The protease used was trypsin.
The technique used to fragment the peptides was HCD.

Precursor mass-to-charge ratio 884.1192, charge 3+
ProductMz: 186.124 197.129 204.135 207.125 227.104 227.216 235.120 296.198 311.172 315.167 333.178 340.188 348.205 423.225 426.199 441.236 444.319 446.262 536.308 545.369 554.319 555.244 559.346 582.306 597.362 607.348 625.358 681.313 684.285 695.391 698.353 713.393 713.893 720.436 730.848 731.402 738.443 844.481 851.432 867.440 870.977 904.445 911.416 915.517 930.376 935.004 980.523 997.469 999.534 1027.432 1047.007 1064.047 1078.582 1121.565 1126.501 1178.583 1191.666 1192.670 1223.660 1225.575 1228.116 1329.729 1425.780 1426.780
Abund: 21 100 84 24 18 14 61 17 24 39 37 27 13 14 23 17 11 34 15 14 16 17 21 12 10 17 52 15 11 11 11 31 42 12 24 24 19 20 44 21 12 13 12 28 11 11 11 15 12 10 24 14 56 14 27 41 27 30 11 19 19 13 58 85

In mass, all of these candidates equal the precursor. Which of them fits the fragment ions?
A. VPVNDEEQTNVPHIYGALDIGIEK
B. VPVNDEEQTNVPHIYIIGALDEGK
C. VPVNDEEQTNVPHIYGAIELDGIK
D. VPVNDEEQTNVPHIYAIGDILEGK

The answer is D.

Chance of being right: 99%
Annotation:
mz,ion
197.129,b2
1426.780,y13 M+1
204.135,y2
1425.780,y13
1078.582,y10
713.893,y13(2+) M+1
315.167,y3-H2O
333.178,y3
446.262,y4
713.393,y13(2+)
1192.670,y11 M+1
915.517,y9
1126.501,b10
1191.666,y11
731.402,y7
311.172,PVN internal
426.199,PVND internal
186.124,y2-H2O
559.346,y5
844.481,y8
1225.575,b11
296.198,b3
555.244,PVNDE internal
348.205,PHI internal
582.306,PHIYA internal
911.416,b8
684.285,PVNDEE internal
695.391,PHIYAI internal